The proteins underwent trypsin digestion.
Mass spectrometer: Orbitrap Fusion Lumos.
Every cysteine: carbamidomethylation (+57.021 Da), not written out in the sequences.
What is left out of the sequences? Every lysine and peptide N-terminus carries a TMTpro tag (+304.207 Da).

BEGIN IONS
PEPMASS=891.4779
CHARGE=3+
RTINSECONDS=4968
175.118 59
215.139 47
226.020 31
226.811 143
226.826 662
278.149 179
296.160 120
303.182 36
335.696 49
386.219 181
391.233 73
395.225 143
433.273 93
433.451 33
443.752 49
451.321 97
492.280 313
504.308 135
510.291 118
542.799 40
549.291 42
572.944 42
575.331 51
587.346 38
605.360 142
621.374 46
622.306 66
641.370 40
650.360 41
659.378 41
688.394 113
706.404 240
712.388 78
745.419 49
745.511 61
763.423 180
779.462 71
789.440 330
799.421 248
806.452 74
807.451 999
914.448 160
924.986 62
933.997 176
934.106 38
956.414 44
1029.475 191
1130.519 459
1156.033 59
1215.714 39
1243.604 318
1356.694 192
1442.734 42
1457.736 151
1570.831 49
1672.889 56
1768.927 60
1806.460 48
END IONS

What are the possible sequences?
* QATTTPPTLTLITDDSHWTLR, 99%

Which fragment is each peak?
175.118 y(1); 215.139 int TL; 278.149 int TPP-H2O; 296.160 int TPP; 433.273 b(1); 504.308 b(2); 510.291 int PPTLT; 575.331 y(4); 587.346 b(3)-H2O; 605.360 b(3); 622.306 y(10)^2+; 688.394 b(4)-H2O; 706.404 b(4); 712.388 y(5); 779.462 a(5); 789.440 b(5)-H2O; 799.421 y(6); 807.451 b(5); 914.448 y(7); 924.986 y(16)-NH3^2+; 1029.475 y(8); 1130.519 y(9); 1243.604 y(10); 1356.694 y(11); 1457.736 y(12); 1570.831 y(13); 1768.927 y(15)

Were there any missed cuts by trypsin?
No site was missed.

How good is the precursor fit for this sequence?
That is an error of -0.9 ppm, since the calculated m/z is 891.4787.

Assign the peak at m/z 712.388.
m/z 712.388 corresponds to y(5), i.e. the last 5 residues (HWTLR), charge 1+.

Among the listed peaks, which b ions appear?
b1, b2, b3, b4 and b5.